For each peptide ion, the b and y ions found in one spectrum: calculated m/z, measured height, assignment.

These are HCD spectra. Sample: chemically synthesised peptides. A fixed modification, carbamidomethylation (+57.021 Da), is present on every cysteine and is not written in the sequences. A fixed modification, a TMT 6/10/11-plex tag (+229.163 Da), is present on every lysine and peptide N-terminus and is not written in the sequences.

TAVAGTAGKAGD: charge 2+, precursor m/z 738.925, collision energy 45
<pre>
(331.218 67) = b1
(402.255 100) = b2
(453.248 1) = y8 2+
(501.323 54) = b3
(572.361 25) = b4
(608.377 5) = b9 2+
(619.361 9) = y4
(629.382 17) = b5
(643.895 1) = b10 2+
(676.383 17) = y5
(730.430 15) = b6
(747.420 12) = y6
(801.467 5) = b7
(848.468 5) = y7
(858.488 6) = b8
(905.489 11) = y8
(976.526 9) = y9
(1075.594 3) = y10
(1146.632 2) = y11
</pre>

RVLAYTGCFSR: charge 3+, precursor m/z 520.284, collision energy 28
<pre>
(175.119 58) = y1
(193.639 18) = b1 2+
(243.174 18) = b2 2+
(262.151 7) = y2
(285.129 8) = y4 2+
(299.716 18) = b3 2+
(335.234 31) = b4 2+
(364.163 16) = y6 2+
(409.219 21) = y3
(416.766 41) = b5 2+
(445.695 12) = y7 2+
(467.290 45) = b6 2+
(495.800 33) = b7 2+
(569.250 26) = y4
(575.816 97) = b8 2+
(626.271 100) = y5
(649.350 82) = b9 2+
(669.461 12) = b4
(692.866 61) = b10 2+
(727.319 74) = y6
(890.383 25) = y7
(1074.504 9) = y9
</pre>

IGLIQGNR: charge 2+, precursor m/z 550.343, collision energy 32
<pre>
(175.119 66) = y1
(289.162 4) = y2
(343.254 56) = b1
(346.183 11) = y3
(400.276 22) = b2
(474.242 14) = y4
(513.360 81) = b3
(587.326 20) = y5
(626.444 77) = b4
(700.410 10) = y6
(754.502 42) = b5
(757.432 100) = y7
(811.524 18) = b6
(925.567 31) = b7
</pre>

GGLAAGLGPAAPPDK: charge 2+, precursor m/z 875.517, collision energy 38
<pre>
(287.192 5) = b1
(344.213 10) = b2
(376.276 61) = y1
(457.297 27) = b3
(491.303 6) = y2
(528.334 33) = b4
(588.355 19) = y3
(599.371 25) = b5
(656.393 41) = b6
(685.408 100) = y4
(756.445 11) = y5
(769.477 26) = b7
(826.498 28) = b8
(923.551 2) = b9
(924.535 6) = y7
(981.557 6) = y8
(994.588 17) = b10
(1065.625 14) = b11
(1151.662 2) = y10
</pre>